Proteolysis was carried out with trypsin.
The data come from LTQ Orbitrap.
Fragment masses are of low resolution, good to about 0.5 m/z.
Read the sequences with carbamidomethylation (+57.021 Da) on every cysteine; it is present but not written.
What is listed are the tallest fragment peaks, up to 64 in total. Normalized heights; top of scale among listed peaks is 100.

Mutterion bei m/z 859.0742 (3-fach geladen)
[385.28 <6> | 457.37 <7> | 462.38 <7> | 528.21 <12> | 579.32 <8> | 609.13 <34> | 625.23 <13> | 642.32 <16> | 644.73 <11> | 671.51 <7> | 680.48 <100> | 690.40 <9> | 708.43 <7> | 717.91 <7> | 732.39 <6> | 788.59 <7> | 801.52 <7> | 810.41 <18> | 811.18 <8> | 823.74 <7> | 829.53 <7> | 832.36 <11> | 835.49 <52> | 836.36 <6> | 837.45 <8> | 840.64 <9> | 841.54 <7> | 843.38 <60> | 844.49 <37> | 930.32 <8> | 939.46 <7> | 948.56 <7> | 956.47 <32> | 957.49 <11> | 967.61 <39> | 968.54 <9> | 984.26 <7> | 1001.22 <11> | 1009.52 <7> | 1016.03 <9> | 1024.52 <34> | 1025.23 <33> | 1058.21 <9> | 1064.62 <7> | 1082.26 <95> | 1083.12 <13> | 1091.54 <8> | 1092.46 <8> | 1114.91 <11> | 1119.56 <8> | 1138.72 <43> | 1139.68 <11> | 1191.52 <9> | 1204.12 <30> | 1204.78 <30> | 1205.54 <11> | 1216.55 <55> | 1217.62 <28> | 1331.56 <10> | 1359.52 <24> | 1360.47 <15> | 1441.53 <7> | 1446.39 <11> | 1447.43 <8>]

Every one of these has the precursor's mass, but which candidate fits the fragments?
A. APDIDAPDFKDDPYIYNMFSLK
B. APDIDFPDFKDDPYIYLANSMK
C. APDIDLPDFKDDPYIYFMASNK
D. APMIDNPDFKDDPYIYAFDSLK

D; APMIDNPDFKDDPYIYAFDSLK.

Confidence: 99%
Annotated peaks:
b12(2+) 680.48
y18(2+) 1082.26
y7 843.38
y10 1216.55
y21(3+) 835.49
y19(2+) 1138.72
y16(2+) 967.61
y7+i 844.49
y17(2+) 1024.52
y5 or y10(2+) 609.13
y8 956.47
y20(2+) 1204.12
y10+i 1217.62
b12 1359.52
b14(2+) 810.41
b6 642.32
b12+i 1360.47
b6-17 625.23
b5 528.21
b19(2+) 1114.91
y8+i 957.49
y11 1331.56
y9 1119.56
b16(2+) 948.56
a4 385.28